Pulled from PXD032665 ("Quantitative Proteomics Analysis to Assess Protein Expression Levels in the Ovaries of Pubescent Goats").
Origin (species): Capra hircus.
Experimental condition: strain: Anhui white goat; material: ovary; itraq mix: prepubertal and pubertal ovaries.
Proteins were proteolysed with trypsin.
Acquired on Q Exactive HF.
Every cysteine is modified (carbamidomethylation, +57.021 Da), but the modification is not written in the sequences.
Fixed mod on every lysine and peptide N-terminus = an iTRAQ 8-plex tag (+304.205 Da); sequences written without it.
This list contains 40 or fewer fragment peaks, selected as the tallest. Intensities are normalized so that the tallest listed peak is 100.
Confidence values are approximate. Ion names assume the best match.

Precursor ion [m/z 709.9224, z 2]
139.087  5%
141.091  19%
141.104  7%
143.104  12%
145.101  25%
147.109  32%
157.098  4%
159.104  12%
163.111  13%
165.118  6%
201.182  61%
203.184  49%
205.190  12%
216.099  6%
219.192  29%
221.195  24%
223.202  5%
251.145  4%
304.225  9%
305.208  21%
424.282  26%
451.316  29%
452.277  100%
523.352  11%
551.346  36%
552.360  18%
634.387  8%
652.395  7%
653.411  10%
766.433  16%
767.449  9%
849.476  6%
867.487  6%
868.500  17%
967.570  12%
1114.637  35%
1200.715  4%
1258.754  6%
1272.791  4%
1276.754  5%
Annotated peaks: 451.316 [y1 +K], 552.360 [y2 +T], 653.411 [y3 +T], 767.449 [y4 +N], 868.500 [y5 +T], 967.570 [y6 +V], 452.277 [b1 +F], 551.346 [b2 +V], 652.395 [b3 +T], 766.433 [b4 +N], 867.487 [b5 +T], 634.387 [b3-H2O], 849.476 [b5-H2O], 424.282 [a1], 523.352 [a2], 216.099 [int(TN)]
Ranking: {"FVTNTTK": "99%"}
Modifications: only the fixed ones
Theoretical neutral mass: 1417.8390 Da
Intensity explained: 44%
Cleavages seen: 6 of 6
Measured neutral mass: 1417.830 Da
Residues the ladder does not order: none